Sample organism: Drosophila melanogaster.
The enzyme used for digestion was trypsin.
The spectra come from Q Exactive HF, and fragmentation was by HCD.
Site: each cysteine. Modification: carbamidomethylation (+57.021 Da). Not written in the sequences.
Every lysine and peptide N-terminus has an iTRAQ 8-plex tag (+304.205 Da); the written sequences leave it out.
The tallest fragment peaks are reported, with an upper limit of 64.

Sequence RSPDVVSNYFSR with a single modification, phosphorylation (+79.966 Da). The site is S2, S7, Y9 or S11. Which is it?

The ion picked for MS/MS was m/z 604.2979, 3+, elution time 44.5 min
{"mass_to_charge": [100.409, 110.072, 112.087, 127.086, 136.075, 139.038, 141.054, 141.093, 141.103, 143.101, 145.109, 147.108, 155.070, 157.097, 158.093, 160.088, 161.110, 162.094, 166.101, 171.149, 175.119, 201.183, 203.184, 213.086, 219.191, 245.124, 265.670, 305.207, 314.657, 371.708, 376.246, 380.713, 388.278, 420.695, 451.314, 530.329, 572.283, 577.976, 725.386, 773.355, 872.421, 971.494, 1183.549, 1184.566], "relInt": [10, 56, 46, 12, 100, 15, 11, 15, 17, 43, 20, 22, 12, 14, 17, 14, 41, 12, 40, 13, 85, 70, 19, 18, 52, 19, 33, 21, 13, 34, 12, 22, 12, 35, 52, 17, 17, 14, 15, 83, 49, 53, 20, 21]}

On the basis of y6 at 773.355, y7 at 872.421 and y8 at 971.494, the site that fits is S2, not S7. y6 at 773.355, y7 at 872.421 and y8 at 971.494 can be explained by S2 but not by Y9. y6 at 773.355, y7 at 872.421 and y8 at 971.494 can be matched with the modification on S2, but not with it on S11. The modification is located at S2, i.e. RS(+79.97)PDVVSNYFSR.

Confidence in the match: very high, 99%
Fragment assignments: 175.119: y1; 572.283: y4; 773.355: y6; 872.421: y7; 971.494: y8; 314.657: b2++; 420.695: b4++; 158.093: y1-NH3; 245.124: y2-NH3; 530.329: b2-H3PO4; 265.670: b2-H3PO4++; 371.708: b4-H3PO4++; 213.086: int. PD; 112.087: imm R-NH3; 136.075: imm Y